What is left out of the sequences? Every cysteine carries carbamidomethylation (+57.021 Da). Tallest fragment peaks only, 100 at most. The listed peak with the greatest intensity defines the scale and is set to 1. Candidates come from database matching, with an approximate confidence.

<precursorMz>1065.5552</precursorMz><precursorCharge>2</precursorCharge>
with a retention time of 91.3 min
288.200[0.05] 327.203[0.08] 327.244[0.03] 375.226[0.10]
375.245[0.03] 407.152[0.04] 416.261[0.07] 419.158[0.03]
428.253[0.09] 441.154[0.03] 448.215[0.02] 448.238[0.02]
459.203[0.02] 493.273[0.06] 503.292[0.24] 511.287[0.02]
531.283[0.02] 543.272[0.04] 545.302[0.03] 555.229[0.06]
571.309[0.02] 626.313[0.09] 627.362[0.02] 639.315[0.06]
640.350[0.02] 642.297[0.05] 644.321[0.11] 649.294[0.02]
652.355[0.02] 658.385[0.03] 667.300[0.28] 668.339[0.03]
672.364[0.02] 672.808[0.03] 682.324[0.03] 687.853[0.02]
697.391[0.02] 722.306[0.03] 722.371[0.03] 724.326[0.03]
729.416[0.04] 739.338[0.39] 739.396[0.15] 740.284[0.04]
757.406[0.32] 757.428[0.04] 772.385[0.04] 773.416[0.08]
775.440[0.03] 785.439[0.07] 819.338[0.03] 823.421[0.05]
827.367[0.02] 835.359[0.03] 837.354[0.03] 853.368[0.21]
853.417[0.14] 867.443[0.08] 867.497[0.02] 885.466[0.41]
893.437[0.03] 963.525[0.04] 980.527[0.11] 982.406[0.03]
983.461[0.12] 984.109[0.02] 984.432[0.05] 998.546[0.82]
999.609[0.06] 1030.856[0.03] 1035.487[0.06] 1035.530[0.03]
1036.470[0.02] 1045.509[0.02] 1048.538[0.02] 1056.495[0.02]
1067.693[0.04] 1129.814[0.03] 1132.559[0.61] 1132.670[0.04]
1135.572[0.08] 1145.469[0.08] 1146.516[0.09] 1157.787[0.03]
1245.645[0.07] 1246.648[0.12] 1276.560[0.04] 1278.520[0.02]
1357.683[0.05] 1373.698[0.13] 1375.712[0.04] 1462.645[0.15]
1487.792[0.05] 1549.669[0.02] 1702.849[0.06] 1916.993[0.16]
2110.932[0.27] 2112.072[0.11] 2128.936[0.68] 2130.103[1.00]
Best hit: NVLTTDIQIPDFDLEAGIR - low, 50%; alternatively NVITTDIQIPDFDLEAGIR - low, 50%
Precursor neutral mass: 2129.096 Da
Peak identities, assuming the first: 288.200 is y2; 416.261 is y4; 545.302 is y5; 658.385 is y6; 773.416 is y7; 1132.559 is y10; 1245.645 is y11; 1373.698 is y12; 1702.849 is y15; 1916.993 is y17; 327.203 is b3; 428.253 is b4; 644.321 is b6; 757.406 is b7; 885.466 is b8; 998.546 is b9; 1357.683 is b12; 511.287 is b5-H2O; 626.313 is b6-H2O; 739.396 is b7-H2O; 867.443 is b8-H2O; 980.527 is b9-H2O; 729.416 is a7; 2130.103 is prec

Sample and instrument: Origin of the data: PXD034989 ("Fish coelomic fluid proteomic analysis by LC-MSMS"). Peptides were generated by digestion with trypsin. Instrument: timsTOF Pro.